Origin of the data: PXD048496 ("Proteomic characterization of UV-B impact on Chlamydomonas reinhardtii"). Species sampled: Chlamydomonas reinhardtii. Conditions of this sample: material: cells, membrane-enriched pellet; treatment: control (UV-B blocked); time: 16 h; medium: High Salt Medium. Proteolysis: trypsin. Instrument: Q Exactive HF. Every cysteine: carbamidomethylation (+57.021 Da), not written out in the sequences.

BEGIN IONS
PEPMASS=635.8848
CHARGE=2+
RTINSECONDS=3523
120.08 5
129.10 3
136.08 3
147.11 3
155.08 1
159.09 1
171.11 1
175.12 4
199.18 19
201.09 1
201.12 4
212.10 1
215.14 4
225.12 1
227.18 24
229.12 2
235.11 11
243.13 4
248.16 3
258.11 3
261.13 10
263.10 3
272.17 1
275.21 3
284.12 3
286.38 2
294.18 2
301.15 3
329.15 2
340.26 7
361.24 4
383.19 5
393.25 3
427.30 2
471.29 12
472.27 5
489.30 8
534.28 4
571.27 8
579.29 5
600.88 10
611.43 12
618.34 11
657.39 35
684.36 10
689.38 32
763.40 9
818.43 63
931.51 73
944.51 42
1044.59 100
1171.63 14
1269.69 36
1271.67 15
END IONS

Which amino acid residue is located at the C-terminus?
It is lysine (K).

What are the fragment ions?
* 147.11 = y1
* 248.16 = y2
* 361.24 = y3
* 489.30 = y4
* 618.34 = y5
* 689.38 = y6
* 818.43 = y7
* 931.51 = y8
* 1044.59 = y9
* 227.18 = b2
* 340.26 = b3
* 129.10 = y1-18
* 471.29 = y4-18
* 472.27 = y4-17
* 199.18 = a2
* 201.09 = int(EA)
* 215.14 = int(LT)
* 225.12 = int(LE-18)
* 243.13 = int(LE)
* 258.11 = int(EQ)
* 329.15 = int(AEQ)

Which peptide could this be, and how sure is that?
ILLLEAEQLTK (high)

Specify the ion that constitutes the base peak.
The signal at m/z 1044.59 is annotated y9: the last 9 residues (LLEAEQLTK), charge 1+.

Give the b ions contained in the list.
b2 and b3.

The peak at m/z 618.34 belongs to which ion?
Identity of m/z 618.34: y5 - the last 5 residues (EQLTK), charge 1+.

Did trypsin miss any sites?
None were missed.